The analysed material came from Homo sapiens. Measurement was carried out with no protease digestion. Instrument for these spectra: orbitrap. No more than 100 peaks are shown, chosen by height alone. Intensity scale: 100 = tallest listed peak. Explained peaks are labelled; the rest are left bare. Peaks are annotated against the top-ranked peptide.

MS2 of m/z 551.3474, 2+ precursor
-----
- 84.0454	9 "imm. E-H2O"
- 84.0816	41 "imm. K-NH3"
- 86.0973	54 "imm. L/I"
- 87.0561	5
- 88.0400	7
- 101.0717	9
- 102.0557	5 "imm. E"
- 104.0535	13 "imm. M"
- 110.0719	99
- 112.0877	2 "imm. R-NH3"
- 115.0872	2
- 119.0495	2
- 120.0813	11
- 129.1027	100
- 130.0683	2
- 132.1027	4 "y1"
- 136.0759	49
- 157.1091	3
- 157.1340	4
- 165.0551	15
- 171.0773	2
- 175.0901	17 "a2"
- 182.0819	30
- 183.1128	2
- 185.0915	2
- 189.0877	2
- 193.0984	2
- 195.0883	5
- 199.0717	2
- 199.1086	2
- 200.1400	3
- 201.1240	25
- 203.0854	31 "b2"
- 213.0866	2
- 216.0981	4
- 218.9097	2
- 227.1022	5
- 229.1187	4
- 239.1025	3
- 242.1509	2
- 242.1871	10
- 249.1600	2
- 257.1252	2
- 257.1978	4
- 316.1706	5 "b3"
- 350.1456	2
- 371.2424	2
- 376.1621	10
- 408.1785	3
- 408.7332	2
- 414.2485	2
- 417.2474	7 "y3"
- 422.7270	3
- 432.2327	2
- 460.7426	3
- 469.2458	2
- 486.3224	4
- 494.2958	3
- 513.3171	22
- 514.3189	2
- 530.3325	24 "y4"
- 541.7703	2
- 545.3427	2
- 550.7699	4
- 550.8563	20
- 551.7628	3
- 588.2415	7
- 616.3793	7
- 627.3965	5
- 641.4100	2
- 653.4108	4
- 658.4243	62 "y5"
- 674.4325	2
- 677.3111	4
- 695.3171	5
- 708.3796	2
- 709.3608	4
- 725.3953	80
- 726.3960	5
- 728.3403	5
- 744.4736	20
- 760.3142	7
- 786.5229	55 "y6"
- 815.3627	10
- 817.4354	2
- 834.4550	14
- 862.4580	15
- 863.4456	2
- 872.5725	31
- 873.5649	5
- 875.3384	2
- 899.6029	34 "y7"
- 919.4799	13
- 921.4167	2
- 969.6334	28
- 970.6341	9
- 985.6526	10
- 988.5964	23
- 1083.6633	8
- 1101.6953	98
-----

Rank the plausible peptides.
MALKKIREL
Confidence: almost certain
Another precursor seems to contribute: RGISVPDHGY (2+, m/z 550.78): y1 182.0819, y2 239.1025, y3 376.1621, b4 414.2485, b5 513.3171, y5 588.2415, b7 725.3953, b8 862.4580, b9 919.4799